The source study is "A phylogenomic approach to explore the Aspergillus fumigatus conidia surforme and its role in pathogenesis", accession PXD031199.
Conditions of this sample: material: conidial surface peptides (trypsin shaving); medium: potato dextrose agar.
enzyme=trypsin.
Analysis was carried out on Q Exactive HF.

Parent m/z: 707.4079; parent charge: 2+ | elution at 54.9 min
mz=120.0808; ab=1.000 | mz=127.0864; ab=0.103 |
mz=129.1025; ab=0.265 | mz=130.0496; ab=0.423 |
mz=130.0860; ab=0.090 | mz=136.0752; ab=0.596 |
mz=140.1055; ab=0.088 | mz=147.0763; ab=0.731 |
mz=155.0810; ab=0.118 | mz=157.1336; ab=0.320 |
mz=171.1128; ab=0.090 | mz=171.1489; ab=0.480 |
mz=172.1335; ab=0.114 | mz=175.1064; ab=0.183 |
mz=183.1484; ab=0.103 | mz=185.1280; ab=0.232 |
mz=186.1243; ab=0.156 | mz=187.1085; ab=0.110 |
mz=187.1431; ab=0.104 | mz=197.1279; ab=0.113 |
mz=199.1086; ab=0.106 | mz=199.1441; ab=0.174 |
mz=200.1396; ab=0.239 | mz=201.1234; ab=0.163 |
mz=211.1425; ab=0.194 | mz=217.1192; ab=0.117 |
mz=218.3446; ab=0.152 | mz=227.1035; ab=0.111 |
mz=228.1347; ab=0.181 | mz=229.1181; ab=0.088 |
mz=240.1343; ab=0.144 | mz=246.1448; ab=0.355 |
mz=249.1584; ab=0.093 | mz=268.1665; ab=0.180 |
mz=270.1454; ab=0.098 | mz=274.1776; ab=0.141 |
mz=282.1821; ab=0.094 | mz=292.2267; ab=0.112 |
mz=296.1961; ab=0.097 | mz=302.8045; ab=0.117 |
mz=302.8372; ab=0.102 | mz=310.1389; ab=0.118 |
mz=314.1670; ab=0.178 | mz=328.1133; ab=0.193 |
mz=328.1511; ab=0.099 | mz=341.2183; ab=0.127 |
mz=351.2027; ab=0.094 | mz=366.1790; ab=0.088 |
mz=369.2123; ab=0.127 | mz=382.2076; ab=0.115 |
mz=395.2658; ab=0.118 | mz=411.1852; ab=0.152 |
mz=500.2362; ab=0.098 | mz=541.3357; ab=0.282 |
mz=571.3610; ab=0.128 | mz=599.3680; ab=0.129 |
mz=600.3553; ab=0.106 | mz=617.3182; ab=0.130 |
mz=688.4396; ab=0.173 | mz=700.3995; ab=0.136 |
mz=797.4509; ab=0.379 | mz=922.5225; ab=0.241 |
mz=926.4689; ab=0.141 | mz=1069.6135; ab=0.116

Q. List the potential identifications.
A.
#1 IAEKVPGLNFVVQ (0.99)

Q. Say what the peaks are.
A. 120.0808: F immonium; 147.0763: y1; 130.0496: y1-NH3; 246.1448: y2; 157.1336: a2; 541.3357: b5; 922.5225: b9; 185.1280: b2; 228.1347: y2-H2O; 268.1665: int(PGL); 314.1670: b3; 1069.6135: b10; 382.2076: int(PGLN); 229.1181: y2-NH3

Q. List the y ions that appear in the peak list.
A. y1 and y2.

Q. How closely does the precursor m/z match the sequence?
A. The error is -1.1 ppm, given a calculated m/z of 707.4087.

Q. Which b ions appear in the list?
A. b2, b3, b5, b9 and b10.